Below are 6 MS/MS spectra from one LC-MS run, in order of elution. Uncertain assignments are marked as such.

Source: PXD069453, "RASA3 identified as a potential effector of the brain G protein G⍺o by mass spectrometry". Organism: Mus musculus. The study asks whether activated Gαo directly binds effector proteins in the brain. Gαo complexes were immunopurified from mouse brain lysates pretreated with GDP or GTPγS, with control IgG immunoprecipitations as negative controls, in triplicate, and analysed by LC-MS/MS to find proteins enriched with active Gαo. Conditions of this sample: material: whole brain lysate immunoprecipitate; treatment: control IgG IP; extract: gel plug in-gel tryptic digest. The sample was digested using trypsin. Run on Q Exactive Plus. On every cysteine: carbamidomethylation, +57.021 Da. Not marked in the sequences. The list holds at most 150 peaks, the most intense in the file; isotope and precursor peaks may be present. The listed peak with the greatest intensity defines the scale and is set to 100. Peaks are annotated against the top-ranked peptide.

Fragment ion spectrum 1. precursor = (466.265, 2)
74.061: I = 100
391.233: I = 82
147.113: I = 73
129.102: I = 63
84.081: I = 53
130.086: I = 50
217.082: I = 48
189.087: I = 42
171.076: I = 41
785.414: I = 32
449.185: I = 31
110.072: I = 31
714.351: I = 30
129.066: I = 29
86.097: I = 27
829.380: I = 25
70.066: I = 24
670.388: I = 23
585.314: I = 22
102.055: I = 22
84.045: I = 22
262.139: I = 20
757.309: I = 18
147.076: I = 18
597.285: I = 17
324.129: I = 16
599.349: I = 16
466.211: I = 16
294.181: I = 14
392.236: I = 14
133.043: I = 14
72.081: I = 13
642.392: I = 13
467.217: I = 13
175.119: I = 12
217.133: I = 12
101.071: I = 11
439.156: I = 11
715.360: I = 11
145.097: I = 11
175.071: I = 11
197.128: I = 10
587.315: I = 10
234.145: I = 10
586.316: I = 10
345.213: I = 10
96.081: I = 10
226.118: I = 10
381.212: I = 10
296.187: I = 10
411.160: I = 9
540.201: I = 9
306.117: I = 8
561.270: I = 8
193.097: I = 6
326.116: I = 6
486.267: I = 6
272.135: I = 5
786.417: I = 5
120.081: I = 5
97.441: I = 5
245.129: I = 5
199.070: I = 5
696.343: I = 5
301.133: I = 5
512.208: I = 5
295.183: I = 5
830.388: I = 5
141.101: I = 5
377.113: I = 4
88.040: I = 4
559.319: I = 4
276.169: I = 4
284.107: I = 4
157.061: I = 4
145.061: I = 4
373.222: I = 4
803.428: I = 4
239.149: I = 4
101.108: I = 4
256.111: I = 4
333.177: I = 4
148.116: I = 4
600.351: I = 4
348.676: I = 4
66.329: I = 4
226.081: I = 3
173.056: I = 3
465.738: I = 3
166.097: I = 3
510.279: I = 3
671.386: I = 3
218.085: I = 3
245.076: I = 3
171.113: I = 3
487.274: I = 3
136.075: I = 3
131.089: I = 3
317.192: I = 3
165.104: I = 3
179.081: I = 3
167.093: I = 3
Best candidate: none found
Observed mass: 930.515 Da

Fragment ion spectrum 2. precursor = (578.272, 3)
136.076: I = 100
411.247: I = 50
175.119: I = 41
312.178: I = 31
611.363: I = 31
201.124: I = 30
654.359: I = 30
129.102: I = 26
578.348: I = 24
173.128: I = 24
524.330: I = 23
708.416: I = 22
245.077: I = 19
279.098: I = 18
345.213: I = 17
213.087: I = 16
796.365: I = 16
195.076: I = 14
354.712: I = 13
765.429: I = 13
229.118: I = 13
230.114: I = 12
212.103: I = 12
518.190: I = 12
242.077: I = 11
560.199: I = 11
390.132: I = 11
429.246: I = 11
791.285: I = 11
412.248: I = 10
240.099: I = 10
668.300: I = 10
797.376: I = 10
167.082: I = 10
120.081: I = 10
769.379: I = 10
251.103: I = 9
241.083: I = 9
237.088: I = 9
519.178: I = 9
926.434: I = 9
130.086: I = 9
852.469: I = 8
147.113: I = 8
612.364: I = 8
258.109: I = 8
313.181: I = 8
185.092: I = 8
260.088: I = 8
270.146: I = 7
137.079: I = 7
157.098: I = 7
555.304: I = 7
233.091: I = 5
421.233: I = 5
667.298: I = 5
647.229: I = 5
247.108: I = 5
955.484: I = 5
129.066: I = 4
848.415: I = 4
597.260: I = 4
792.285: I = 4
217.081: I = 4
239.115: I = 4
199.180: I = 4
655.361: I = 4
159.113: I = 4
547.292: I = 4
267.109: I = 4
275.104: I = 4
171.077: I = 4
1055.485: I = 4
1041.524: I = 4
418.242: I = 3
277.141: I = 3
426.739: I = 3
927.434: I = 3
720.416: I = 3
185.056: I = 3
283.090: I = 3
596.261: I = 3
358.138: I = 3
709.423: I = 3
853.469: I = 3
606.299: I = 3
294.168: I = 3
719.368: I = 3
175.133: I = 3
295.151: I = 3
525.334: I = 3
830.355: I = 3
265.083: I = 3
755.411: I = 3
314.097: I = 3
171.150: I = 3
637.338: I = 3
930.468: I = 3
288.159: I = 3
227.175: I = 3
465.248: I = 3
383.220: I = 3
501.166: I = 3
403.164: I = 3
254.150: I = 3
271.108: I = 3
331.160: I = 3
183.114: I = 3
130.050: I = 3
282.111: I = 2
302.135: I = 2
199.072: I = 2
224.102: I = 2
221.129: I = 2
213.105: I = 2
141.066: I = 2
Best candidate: no confident match
Observed mass: 1731.794 Da

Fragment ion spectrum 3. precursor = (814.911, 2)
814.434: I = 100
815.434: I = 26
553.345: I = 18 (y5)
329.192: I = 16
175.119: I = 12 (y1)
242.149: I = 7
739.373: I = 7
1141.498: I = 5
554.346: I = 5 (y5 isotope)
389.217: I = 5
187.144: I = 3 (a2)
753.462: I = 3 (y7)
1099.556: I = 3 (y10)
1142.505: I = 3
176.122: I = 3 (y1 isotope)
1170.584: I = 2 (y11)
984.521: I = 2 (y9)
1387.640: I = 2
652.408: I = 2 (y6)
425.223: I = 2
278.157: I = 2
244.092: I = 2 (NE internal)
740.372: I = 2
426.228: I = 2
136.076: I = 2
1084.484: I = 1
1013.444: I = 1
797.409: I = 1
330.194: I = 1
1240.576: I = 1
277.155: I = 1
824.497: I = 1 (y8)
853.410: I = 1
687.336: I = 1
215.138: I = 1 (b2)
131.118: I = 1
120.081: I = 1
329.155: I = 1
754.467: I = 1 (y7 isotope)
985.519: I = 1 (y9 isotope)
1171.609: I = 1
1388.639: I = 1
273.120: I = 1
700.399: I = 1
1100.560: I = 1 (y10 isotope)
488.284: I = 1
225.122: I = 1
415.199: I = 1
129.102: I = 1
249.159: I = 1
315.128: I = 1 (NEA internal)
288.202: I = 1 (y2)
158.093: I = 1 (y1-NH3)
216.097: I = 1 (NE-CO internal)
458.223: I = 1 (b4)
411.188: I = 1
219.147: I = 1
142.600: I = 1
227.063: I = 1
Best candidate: TLNEADCATVPPAIR via the M+1 peak (0.90)
Formula: C68H114N20O24S; Observed mass: 1627.807 Da (M+1 peak)
Probably co-isolated: IQFVGACNPPTDPGR (2+), giving b2 (242.149), y3 (329.192), b3 (389.217), b4 (488.284), y7 (739.373), y8 (853.410), y9 (1013.444), y10 (1084.484), y11 (1141.498), y12 (1240.576), y13 (1387.640)

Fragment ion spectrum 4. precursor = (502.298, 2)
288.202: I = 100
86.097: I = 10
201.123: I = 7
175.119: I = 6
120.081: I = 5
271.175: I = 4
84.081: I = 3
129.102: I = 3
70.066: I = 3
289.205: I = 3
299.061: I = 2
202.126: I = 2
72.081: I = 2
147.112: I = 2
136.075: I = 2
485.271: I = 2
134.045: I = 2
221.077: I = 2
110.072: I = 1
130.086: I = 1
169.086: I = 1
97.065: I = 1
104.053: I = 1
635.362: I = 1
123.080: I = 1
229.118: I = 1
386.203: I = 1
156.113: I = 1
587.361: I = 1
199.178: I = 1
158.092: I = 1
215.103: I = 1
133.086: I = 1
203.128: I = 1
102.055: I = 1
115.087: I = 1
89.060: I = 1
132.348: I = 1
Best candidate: no confident match
Observed mass: 1002.581 Da

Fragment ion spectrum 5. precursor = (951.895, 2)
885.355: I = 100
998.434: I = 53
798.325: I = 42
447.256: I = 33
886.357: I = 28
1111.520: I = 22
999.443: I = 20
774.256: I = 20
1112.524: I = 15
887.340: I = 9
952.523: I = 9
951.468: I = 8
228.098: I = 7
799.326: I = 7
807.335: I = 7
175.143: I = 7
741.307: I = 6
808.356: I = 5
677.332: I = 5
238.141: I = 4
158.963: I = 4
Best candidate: none found
Observed mass: 1901.775 Da

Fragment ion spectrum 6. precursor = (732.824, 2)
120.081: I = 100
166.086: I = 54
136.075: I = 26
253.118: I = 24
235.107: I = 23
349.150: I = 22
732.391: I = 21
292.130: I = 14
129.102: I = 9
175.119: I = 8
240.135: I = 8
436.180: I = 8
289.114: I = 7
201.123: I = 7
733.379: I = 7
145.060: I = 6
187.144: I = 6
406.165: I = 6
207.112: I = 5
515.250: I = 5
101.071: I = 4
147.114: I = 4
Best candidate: no reliable match
Observed mass: 1463.633 Da